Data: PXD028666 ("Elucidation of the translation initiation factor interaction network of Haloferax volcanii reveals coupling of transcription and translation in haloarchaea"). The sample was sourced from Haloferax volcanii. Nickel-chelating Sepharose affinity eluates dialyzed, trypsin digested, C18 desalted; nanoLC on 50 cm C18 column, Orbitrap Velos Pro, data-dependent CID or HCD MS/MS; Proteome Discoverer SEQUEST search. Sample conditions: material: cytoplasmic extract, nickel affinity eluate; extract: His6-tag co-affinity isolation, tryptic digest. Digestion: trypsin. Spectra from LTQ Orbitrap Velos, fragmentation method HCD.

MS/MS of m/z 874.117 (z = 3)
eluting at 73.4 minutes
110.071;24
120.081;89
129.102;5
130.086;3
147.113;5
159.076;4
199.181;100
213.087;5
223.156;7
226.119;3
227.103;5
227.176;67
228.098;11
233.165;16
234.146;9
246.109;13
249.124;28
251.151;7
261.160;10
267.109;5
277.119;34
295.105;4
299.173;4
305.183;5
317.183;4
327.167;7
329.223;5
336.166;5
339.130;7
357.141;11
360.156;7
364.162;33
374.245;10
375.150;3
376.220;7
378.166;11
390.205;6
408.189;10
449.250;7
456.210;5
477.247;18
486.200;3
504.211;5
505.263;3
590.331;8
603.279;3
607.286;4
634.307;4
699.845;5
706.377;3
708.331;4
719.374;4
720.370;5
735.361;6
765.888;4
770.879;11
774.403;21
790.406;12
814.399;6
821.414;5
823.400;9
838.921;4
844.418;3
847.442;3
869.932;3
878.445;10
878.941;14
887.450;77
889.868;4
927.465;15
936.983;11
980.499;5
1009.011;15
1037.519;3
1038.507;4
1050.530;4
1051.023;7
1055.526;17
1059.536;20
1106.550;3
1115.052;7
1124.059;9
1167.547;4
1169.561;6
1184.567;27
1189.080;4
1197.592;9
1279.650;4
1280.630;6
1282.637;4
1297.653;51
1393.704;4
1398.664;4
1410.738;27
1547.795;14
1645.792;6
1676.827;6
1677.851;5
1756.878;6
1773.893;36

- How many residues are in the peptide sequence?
  The peptide is 23 residues long.

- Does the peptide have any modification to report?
  No, none.

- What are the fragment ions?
  Imm-H = 110.07 | Imm-F = 120.08 | y(1)-H2O = 129.10 | y(1)-NH3 = 130.09 | y(1) = 147.11 | internal TG = 159.08 | a(2) = 199.18 | internal HI-CO = 223.16 | internal PE = 227.10 | b(2) = 227.18 | internal TGS-H2O = 228.10 | internal LF-CO = 233.17 | y(2) = 234.15 | internal TGS = 246.11 | internal FE-CO = 249.12 | internal HI = 251.15 | internal LF = 261.16 | internal EH = 267.11 | internal FE = 277.12 | y(3) = 305.18 | internal FET-H2O = 360.16 | internal PEH = 364.16 | b(3) = 374.25 | internal ETGS = 375.15 | y(4) = 376.22 | internal FET = 378.17 | internal LFE = 390.21 | internal PEHI = 477.25 | y(5) = 505.26 | internal PEHII = 590.33 | y(6) = 634.31 | internal PEHIIE = 719.37 | y(13)-NH3^2 = 765.89 | y(13)^2 = 774.40 | y(7) = 790.41 | y(14)^2 = 838.92 | y(15)-H2O^2 = 878.45 | y(15)-NH3^2 = 878.94 | y(15)^2 = 887.45 | y(8) = 927.47 | y(16)^2 = 936.98 | y(17)^2 = 980.50 | y(18)^2 = 1009.01 | y(9)-H2O = 1037.52 | y(9)-NH3 = 1038.51 | y(19)-H2O^2 = 1050.53 | y(19)-NH3^2 = 1051.02 | y(9) = 1055.53 | y(19)^2 = 1059.54 | y(20)-H2O^2 = 1115.05 | y(20)^2 = 1124.06 | y(10)-NH3 = 1167.55 | y(10) = 1184.57 | y(21)-NH3^2 = 1189.08 | y(21)^2 = 1197.59 | y(11)-H2O = 1279.65 | y(11)-NH3 = 1280.63 | y(11) = 1297.65 | y(12)-NH3 = 1393.70 | y(12) = 1410.74 | y(13) = 1547.80 | y(14) = 1676.83 | y(15)-NH3 = 1756.88 | y(15) = 1773.89

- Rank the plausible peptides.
  LLFETGSVPEHIIEQHREEAASK, probability 0.99

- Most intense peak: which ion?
  That's a(2) at m/z 199.181, in other words the first 2 residues (LL), charge 1+, minus CO.

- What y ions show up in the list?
  y1, y2, y3, y4, y5, y6, y7, y8, y9, y10, y11, y12, y13, y14, y15, y16, y17, y18, y19, y20 and y21.